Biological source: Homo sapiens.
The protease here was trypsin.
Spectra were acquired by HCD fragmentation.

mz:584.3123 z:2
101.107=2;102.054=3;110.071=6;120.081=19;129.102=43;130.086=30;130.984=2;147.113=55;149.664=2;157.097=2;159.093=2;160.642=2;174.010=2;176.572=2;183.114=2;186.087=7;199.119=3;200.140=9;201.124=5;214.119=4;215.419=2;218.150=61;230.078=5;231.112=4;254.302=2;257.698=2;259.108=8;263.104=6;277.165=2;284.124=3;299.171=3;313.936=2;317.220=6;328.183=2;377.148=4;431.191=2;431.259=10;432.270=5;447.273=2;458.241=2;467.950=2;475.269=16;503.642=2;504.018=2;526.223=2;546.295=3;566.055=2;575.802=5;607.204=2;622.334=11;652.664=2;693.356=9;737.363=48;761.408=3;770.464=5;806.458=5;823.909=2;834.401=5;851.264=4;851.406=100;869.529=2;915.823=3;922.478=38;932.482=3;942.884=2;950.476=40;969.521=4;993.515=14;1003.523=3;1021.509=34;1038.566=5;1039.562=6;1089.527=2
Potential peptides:
#1 (ac)-RYIFDNVAK | very high
Modifications: acetylation on the N-terminus; Precursor error: +1.4 ppm; Share of listed intensity explained: 82%; Taxon: Homo sapiens; Precursor neutral mass: 1166.610 Da
Fragment assignments:
  101.107 immonium K
  120.081 immonium F
  129.102 y1-18
  130.086 y1-17
  147.113 y1
  199.119 b1
  200.140 y2-18
  201.124 y2-17
  214.119 int NV
  218.150 y2
  230.078 int DN
  263.104 int FD
  317.220 y3
  377.148 int FDN
  431.259 y4
  447.273 a3
  458.241 b3-17
  475.269 b3
  546.295 y5
  575.802 p-17(2+)
  622.334 b4
  693.356 y6
  737.363 b5
  851.406 b6
  922.478 a7
  950.476 b7
  969.521 y8
  993.515 a8
  1021.509 b8